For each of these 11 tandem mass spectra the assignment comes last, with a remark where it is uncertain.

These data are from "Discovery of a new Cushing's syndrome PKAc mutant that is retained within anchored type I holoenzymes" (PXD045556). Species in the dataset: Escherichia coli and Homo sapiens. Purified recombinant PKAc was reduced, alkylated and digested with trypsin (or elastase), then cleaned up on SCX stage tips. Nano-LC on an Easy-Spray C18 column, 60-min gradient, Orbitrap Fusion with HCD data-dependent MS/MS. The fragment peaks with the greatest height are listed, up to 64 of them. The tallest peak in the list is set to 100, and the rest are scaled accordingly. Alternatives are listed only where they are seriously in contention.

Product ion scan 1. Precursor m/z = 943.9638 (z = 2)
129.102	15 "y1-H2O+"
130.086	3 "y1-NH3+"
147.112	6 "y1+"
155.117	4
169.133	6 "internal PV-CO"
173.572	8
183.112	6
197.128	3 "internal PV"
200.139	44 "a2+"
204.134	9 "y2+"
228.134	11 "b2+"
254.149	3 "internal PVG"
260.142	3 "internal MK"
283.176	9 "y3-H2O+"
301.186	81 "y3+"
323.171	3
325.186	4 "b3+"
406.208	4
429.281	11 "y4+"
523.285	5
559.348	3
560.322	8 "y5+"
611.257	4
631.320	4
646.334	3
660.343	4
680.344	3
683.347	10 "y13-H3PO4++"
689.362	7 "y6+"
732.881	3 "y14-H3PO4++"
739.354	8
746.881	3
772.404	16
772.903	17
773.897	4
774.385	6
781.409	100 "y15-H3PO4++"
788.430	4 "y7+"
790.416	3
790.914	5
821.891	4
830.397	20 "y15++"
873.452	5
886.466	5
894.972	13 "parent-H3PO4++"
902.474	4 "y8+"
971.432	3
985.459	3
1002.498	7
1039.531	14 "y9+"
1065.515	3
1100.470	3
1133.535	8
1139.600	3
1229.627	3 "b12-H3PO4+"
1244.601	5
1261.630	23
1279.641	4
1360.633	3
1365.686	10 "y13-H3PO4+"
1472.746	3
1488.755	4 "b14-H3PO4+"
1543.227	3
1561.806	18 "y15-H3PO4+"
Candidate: NIPVGS[+79.9663]TVHNVEMKPGK - 75% / NIPVGST[+79.9663]VHNVEMKPGK - 25%

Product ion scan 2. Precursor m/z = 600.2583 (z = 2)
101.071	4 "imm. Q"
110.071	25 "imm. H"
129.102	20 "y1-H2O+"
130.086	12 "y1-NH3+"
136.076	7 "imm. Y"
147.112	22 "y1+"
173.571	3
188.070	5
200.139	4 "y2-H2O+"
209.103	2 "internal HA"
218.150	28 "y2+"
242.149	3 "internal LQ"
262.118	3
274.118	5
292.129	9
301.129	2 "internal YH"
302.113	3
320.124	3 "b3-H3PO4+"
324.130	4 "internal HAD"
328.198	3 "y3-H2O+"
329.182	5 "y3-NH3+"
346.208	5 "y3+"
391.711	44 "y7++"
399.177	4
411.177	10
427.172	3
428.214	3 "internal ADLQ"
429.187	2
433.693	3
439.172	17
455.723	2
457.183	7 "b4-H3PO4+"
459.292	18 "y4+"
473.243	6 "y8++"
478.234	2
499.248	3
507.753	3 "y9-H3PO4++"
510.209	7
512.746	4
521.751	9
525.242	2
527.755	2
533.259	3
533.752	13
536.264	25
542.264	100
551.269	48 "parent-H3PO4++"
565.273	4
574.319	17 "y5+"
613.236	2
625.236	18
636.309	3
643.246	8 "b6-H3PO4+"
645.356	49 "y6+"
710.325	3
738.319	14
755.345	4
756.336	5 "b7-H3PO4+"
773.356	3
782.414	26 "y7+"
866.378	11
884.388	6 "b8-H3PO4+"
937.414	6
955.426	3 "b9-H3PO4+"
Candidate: SS[+79.9663]YHADLQAK - 85% / S[+79.9663]SYHADLQAK - 15%
Calculated mass: 1198.5020 Da

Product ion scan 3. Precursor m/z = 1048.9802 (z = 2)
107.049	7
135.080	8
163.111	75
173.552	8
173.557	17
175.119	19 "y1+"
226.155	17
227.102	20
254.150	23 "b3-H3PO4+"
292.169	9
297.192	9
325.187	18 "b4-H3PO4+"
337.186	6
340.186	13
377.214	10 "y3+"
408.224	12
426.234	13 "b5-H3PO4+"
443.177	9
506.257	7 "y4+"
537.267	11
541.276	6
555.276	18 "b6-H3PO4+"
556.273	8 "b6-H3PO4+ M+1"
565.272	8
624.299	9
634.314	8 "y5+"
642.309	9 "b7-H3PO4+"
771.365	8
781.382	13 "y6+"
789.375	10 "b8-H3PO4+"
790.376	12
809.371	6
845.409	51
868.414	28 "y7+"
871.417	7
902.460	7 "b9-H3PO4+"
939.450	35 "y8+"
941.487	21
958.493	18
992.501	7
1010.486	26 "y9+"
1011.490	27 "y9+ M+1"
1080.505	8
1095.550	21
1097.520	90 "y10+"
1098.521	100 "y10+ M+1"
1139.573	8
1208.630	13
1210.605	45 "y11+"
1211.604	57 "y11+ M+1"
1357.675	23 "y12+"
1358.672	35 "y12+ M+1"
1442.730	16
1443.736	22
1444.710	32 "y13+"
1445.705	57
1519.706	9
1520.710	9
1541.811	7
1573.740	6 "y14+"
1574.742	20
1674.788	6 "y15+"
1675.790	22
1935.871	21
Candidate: AS[+79.9663]LATESFISAASFQETTR - 95%
Calculated mass: 2095.9463 Da

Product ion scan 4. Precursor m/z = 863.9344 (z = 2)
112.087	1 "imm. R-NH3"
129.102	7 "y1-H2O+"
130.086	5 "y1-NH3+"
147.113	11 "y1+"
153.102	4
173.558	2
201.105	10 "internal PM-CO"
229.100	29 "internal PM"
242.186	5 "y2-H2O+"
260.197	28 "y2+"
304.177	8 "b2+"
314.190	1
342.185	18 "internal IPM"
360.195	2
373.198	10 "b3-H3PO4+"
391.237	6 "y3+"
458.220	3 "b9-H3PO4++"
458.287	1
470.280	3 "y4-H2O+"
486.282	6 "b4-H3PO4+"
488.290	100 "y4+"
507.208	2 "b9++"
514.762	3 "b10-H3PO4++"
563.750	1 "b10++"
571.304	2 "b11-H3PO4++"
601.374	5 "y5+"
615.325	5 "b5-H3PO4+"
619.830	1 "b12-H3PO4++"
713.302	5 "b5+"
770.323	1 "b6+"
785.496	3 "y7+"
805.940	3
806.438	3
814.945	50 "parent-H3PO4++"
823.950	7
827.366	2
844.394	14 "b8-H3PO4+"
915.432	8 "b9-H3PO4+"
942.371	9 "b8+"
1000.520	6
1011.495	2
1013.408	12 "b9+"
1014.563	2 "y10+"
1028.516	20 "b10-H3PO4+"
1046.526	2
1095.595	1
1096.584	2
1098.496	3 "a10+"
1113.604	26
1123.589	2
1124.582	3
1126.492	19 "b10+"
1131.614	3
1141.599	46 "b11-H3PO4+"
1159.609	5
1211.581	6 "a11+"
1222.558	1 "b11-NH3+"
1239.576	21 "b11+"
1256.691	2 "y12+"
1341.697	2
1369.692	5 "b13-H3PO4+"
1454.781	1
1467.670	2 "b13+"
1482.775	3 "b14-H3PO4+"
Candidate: RFS[+79.9663]LEGGDALIPMLK - 99%
Calculated mass: 1725.8525 Da

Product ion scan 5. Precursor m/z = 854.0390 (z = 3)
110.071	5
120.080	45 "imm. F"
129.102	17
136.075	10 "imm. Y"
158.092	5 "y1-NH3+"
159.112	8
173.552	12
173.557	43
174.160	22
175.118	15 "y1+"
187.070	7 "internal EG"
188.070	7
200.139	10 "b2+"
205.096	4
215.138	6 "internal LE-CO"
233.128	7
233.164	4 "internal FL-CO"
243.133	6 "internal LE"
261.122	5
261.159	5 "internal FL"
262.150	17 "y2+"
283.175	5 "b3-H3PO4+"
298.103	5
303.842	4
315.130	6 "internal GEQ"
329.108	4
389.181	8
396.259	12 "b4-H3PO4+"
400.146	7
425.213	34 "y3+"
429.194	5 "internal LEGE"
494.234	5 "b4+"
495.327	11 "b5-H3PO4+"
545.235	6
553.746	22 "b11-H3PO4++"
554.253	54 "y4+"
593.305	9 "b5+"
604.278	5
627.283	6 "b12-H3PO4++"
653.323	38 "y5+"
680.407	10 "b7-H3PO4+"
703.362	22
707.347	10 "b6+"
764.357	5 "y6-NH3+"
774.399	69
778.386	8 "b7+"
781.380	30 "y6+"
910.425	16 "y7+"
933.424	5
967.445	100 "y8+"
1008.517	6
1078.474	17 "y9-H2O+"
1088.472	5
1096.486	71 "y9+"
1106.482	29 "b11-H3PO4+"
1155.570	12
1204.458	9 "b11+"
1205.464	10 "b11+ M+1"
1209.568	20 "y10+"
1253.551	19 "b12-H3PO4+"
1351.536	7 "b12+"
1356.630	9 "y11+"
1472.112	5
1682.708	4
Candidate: KAT[+79.9663]IVNAGS[+79.9663]SDFLEGEQVEYSR - 65% / KAT[+79.9663]IVNAGSS[+79.9663]DFLEGEQVEYSR - 30%

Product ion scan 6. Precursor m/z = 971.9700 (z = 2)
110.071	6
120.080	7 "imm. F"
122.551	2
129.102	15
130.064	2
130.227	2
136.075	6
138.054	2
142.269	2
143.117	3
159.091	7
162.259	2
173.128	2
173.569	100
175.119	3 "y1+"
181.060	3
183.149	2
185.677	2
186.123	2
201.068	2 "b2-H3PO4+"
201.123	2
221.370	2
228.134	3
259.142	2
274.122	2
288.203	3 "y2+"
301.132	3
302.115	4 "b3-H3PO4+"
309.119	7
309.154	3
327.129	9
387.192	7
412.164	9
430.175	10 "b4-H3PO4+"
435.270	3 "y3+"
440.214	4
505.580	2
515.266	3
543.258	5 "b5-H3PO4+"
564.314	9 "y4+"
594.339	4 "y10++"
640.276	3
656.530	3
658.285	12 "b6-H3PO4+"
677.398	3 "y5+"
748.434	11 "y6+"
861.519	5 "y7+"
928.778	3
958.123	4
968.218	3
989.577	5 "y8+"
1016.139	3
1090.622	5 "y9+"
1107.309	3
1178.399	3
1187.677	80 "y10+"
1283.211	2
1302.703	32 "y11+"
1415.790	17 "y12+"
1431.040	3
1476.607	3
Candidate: MS[+79.9663]TQLDPTQLAIEFLR - 85% / MST[+79.9663]QLDPTQLAIEFLR - 10%
Calculated mass: 1941.9271 Da

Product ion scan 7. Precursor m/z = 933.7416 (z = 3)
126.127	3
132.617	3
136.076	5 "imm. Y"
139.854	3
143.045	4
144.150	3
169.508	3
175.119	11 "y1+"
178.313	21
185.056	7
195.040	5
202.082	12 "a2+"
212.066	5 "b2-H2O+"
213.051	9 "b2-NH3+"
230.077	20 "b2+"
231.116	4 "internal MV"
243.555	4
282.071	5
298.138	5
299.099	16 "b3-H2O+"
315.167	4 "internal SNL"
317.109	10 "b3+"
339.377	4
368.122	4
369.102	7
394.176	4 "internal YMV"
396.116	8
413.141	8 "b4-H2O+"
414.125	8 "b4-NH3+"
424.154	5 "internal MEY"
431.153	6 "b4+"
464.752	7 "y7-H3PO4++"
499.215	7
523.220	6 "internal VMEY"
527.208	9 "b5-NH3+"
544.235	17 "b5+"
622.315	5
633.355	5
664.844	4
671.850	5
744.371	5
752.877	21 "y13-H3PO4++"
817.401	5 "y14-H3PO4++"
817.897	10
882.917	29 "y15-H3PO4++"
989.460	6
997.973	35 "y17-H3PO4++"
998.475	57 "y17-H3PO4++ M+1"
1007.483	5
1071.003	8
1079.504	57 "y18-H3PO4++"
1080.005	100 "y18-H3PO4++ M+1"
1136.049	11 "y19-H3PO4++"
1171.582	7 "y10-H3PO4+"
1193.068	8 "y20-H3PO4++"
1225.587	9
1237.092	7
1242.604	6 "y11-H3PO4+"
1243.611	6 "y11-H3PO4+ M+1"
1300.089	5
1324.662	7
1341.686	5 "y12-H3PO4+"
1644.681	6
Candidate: DNSNLYMVMEYVAGGEMFS[+79.9663]HLRR - 99%
Calculated mass: 2798.2016 Da

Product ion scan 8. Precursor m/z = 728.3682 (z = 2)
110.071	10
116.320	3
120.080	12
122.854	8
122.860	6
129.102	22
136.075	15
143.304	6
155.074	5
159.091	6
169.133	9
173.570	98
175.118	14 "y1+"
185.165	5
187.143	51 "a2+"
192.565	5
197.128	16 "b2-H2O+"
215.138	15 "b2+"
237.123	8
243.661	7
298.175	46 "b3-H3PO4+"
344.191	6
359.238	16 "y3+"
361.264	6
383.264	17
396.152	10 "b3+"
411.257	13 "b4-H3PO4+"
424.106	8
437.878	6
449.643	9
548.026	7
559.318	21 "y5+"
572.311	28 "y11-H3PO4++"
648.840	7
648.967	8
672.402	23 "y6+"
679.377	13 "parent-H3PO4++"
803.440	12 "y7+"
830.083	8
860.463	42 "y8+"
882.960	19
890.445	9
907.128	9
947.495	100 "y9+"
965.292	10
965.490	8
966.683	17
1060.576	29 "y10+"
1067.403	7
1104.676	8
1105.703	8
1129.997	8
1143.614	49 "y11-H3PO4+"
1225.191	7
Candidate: TLT[+79.9663]LSGMLAEAIR - 99%
Calculated mass: 1454.7204 Da

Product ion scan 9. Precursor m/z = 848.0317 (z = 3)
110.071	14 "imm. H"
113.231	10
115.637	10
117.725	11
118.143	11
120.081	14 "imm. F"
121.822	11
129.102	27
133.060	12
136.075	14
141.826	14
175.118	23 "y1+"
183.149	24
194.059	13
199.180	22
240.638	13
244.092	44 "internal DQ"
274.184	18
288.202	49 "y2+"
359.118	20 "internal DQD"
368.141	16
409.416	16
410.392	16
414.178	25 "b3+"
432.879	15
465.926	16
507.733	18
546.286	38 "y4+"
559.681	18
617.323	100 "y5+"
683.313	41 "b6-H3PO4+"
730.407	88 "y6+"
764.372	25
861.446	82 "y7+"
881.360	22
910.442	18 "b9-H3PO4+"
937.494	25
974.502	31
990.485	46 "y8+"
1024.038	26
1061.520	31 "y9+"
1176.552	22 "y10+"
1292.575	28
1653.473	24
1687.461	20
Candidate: EHFTS[+79.9663]VVGADQDDAEMLAEELR - 60% / EHFT[+79.9663]SVVGADQDDAEMLAEELR - 35%

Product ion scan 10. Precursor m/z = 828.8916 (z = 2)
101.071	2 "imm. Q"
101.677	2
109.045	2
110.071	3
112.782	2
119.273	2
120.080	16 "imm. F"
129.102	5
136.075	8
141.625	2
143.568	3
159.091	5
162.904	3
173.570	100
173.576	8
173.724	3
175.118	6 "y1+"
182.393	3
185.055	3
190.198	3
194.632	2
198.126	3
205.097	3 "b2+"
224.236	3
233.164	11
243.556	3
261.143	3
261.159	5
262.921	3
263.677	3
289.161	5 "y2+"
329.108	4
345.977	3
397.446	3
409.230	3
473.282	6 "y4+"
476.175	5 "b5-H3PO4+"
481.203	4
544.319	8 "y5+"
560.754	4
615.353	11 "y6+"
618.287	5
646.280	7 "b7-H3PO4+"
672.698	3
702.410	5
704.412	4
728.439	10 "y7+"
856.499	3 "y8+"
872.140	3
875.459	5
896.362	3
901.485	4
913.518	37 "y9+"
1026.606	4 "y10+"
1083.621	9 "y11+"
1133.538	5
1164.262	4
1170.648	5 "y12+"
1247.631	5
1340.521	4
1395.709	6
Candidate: FGS[+79.9663]DSGIGQLAAAINR - 90% / FGSDS[+79.9663]GIGQLAAAINR - 5%
Calculated mass: 1655.7668 Da

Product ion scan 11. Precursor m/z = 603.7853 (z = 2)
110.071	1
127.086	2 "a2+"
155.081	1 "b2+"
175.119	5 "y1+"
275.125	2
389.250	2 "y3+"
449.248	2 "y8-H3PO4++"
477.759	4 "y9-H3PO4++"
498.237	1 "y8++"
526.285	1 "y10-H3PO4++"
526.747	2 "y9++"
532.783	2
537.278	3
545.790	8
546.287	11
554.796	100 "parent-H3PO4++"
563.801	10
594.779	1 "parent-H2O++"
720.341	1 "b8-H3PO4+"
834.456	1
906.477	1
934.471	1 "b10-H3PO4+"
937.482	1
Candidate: GPGPGRES[+79.9663]TIR - 98%
Calculated mass: 1205.5554 Da